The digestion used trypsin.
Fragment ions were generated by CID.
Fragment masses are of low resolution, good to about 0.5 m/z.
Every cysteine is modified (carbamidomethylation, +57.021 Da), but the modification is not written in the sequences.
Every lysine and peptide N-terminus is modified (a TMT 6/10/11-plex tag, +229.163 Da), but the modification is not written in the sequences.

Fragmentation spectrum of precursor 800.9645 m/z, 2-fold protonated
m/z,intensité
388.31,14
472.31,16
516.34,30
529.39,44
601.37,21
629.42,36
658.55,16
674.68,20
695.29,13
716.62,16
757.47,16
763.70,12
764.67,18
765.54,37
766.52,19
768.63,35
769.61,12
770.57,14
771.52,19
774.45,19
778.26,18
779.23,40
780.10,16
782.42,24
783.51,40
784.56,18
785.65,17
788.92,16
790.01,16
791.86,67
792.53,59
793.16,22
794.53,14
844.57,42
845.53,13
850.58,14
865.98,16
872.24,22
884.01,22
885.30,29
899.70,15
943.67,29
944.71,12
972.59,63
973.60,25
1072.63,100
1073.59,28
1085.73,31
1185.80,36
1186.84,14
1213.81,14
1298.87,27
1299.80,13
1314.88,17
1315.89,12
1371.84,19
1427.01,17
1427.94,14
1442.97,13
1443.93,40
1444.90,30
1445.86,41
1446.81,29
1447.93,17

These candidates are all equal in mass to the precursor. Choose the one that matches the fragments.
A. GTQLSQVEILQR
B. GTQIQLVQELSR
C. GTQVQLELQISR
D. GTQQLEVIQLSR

GTQLSQVEILQR, option A. Count of matched b and y ions: 18 for A, 10 for B, 6 for C and 8 for D.

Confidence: 0.99
Peak annotations:
| m/z | ion |
|---|---|
| 388.31 | b2 |
| 516.34 | b3 |
| 529.39 | y4 |
| 601.37 | a4 |
| 629.42 | b4 |
| 658.55 | y5 |
| 757.47 | y6 |
| 791.86 | p-H2O^2 |
| 844.57 | b6 |
| 845.53 | b6 M+1 |
| 943.67 | b7 |
| 944.71 | b7 M+1 |
| 972.59 | y8 |
| 973.60 | y8 M+1 |
| 1072.63 | b8 |
| 1073.59 | b8 M+1 |
| 1085.73 | y9 |
| 1185.80 | b9 |
| 1186.84 | b9 M+1 |
| 1213.81 | y10 |
| 1298.87 | b10 |
| 1299.80 | b10 M+1 |
| 1314.88 | y11 |
| 1315.89 | y11 M+1 |